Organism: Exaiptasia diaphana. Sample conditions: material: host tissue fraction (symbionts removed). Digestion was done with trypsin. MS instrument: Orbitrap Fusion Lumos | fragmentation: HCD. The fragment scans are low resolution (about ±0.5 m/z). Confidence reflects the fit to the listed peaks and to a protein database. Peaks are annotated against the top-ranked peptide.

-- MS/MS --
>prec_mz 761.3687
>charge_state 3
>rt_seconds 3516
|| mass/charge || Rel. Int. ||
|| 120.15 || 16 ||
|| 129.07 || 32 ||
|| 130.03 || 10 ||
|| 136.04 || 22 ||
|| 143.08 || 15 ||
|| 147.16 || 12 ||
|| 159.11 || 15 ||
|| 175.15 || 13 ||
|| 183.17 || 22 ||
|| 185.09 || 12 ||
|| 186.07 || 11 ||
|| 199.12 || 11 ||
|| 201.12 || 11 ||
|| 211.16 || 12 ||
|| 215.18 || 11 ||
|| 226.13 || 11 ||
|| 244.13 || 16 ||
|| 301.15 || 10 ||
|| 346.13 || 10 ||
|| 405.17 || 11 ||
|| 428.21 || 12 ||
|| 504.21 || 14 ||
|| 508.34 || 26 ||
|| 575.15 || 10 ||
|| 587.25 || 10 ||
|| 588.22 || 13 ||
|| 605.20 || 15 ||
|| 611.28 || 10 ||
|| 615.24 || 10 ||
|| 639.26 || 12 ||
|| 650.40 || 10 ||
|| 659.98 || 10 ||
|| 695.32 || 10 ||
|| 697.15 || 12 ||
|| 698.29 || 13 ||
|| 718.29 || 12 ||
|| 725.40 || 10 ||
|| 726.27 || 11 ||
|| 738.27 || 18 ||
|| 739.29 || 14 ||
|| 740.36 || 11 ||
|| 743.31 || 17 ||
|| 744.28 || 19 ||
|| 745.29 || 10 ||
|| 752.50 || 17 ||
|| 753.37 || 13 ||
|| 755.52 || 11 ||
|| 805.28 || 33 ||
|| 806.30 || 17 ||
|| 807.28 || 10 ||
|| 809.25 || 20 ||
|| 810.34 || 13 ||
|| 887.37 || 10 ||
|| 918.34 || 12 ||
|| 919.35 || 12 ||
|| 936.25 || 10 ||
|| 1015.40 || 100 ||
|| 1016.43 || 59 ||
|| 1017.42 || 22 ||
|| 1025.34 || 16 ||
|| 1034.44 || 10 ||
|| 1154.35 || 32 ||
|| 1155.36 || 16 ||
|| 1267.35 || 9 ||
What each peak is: y1 175.15; y4 504.21; y5 605.20; y6 718.29; y7 805.28; y8 918.34; y9 1015.40; y9 2+ 508.34; y18 2+ 1034.44; b5 639.26; b6 738.27; b7 809.25; b7 2+ 405.17; b9 1025.34; b10 1154.35; y5-NH3 588.22; parent-H2O 3+ 755.52; y7 13C 806.30; b7 13C 810.34; y9 13C 1016.43; b10 13C 1155.36
First choice: NTH(cam)NDVASEEIPLSLTEAER
Conf.: 0.50
Alternatives: NTHND(cam)VASEEIPLSLTEAER, 0.20; none of these, 0.30
Positional isomers that this scan does not fully resolve.
Observed mass: 2281.084 Da